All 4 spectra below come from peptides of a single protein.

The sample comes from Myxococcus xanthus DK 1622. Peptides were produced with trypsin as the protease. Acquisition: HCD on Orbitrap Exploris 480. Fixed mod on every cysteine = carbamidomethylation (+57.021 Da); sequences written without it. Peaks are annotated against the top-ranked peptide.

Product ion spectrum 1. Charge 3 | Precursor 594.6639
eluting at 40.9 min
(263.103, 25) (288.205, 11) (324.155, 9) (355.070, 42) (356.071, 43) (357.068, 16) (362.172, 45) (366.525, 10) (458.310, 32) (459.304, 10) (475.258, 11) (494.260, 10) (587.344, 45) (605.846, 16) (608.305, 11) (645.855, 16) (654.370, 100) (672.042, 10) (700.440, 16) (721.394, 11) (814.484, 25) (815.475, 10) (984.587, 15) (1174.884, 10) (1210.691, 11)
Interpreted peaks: 263.103 b(2); 288.205 y(2); 324.155 internal PPE; 362.172 b(3); 458.310 y(4); 475.258 b(4); 494.260 internal PPEGL; 587.344 y(5); 605.846 y(11)++; 608.305 internal PPEGLN; 645.855 y(12)-NH3++; 654.370 y(12)++; 700.440 y(6); 814.484 y(7); 984.587 y(9); 1210.691 y(11)
Possible peptides:
1) FDVLPPEGLNLEAVLR - 99%

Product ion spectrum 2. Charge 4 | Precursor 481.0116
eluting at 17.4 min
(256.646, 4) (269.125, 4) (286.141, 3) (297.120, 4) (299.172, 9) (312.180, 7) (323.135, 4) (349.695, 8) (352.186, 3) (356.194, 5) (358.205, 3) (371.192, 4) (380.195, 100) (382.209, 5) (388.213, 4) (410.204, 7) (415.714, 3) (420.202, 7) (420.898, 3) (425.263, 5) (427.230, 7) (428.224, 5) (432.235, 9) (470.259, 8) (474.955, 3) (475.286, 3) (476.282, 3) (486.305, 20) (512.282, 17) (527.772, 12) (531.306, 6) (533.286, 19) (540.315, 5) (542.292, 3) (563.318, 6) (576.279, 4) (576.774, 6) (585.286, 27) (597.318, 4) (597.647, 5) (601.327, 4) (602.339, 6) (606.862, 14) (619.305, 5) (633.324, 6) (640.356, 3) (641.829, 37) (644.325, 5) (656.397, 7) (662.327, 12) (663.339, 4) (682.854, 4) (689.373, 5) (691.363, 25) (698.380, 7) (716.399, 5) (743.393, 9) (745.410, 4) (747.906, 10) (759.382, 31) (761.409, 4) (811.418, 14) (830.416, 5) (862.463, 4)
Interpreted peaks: 299.172 internal NAL; 312.180 y(2); 352.186 y(9)+++; 356.194 b(3); 410.204 b(4)-NH3; 425.263 y(3); 427.230 b(4); 428.224 y(11)+++; 470.259 y(8)++; 527.772 y(9)++; 540.315 b(5); 576.279 y(10)-H2O++; 576.774 y(10)-NH3++; 585.286 y(10)++; 633.324 y(11)-NH3++; 640.356 y(5); 641.829 y(11)++; 691.363 y(12)++; 747.906 y(13)++; 811.418 y(7)
Possible peptides:
1) LQNALVIDDKGNTNLHR - 99%
Likely also present: LSEKADVPDPTLR [z=3] - 486.305 y(4); 601.327 y(5); 644.325 b(6); 698.380 y(6); 743.393 b(7)

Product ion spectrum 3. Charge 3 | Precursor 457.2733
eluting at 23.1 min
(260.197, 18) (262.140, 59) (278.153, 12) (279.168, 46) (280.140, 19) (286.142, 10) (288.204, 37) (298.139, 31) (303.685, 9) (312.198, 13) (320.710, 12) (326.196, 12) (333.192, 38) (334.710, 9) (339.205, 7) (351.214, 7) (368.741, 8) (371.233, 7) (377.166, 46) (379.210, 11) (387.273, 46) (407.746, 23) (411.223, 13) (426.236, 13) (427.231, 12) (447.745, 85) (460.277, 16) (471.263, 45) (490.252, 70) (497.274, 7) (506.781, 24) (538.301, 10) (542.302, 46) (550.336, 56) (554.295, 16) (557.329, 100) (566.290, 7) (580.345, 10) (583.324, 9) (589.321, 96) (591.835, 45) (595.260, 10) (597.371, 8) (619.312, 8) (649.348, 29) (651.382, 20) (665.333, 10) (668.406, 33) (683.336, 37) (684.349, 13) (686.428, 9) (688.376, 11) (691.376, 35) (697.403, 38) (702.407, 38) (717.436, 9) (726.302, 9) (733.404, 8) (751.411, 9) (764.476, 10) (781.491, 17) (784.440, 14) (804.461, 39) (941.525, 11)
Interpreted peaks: 262.140 y(2); 326.196 b(6)-NH3++; 334.710 b(6)++; 377.166 y(3); 427.231 internal LQNA; 490.252 y(4); 580.345 b(5)-NH3; 589.321 y(5); 597.371 b(5); 651.382 b(6)-NH3; 668.406 b(6); 702.407 y(6); 764.476 b(7)-NH3; 781.491 b(7)
Possible peptides:
1) LKLQNALVIDDK - 99%
Likely also present: SPQLAGEMPAELK [z=3] - 260.197 y(2); 426.236 b(4); 460.277 y(4); 497.274 b(5); 554.295 b(6); 557.329 y(5); 683.336 b(7)

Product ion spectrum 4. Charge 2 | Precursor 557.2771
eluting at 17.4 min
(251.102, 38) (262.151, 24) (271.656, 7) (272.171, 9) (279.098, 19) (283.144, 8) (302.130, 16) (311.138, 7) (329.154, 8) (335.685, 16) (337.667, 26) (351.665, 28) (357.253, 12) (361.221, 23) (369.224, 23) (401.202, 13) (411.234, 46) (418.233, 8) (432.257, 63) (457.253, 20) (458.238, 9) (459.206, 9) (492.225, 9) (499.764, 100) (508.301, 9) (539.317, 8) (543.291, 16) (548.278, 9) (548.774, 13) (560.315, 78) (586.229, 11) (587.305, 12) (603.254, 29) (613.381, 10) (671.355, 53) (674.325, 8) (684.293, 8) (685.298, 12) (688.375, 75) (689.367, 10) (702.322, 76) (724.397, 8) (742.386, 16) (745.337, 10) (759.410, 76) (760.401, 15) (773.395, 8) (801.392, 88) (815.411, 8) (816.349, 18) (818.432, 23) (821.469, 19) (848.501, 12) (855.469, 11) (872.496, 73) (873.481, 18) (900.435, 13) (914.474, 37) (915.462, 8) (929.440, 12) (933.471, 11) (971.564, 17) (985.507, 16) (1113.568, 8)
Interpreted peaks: 251.102 a(2); 272.171 y(2); 279.098 b(2); 369.224 y(3); 418.233 y(6)++; 499.764 y(7)++; 508.301 y(4)-NH3; 548.278 p-H2O++; 671.355 y(5)-NH3; 745.337 b(5); 818.432 y(6)-NH3
Possible peptides:
1) DYFYRPPR - 90%

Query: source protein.
Large ribosomal subunit protein uL4 (rplD, Q1D774).

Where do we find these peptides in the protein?
DYFYRPPR (96-103), LKLQNALVIDDK (147-158), LQNALVIDDKGNTNLHR (149-165), FDVLPPEGLNLEAVLR (173-188).

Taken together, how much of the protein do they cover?
Covered: 43 of 207 residues = 21%.